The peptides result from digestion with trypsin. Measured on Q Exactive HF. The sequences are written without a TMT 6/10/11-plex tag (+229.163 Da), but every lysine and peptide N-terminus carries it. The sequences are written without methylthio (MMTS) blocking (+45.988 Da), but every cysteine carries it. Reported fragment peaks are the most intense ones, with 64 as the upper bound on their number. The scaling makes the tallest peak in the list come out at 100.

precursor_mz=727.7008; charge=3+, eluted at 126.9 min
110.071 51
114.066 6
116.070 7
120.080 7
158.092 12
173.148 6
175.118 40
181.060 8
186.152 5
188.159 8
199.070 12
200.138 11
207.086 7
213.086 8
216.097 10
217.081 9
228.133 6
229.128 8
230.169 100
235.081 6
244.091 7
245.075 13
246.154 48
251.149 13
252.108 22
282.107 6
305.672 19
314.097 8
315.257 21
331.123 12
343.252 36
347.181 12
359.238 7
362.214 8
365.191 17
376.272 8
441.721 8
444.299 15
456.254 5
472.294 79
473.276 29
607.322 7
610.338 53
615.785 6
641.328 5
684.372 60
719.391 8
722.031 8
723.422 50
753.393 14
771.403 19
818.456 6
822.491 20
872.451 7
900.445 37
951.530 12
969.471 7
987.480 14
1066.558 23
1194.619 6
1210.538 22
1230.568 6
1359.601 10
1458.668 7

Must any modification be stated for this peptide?
No modifications to list.

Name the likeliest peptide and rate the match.
IEPDSESQDEVIHNIAR [near certain]

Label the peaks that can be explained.
y1 +R at 175.118 | y2 +A at 246.154 | y3 +I at 359.238 | y4 +N at 473.276 | y5 +H at 610.338 | y5^2 at 305.672 | y6 +I at 723.422 | y6^2 at 362.214 | y7 +V at 822.491 | y8 +E at 951.530 | y9 +D at 1066.558 | y10 +Q at 1194.619 | y11^2 +S at 641.328 | b1 +I at 343.252 | b2 +E at 472.294 | b4 +PD at 684.372 | b5 +S at 771.403 | b6 +E at 900.445 | b7 +S at 987.480 | b9 +QD at 1230.568 | b10 +E at 1359.601 | b11 +V at 1458.668 | y1-NH3 at 158.092 | y2-NH3 at 229.128 | y4-NH3 at 456.254 | b5-H2O at 753.393 | b7-H2O at 969.471 | a1 at 315.257 | a2 at 444.299 | a6 at 872.451 | parent-NH3^3 at 722.031 | int. SE-H2O at 199.070 | int. NI-CO at 200.138 | int. PD at 213.086 | int. SQ at 216.097 | int. SE at 217.081 | int. NI at 228.133 | int. QD at 244.091 | int. DE at 245.075 | int. IH at 251.149 | int. HN at 252.108 | int. SQD at 331.123 | int. IHN at 365.191 | Imm-H at 110.071 | intact tag at 230.169

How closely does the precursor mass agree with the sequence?
Against the calculated m/z of 727.7044, the error is -4.9 ppm.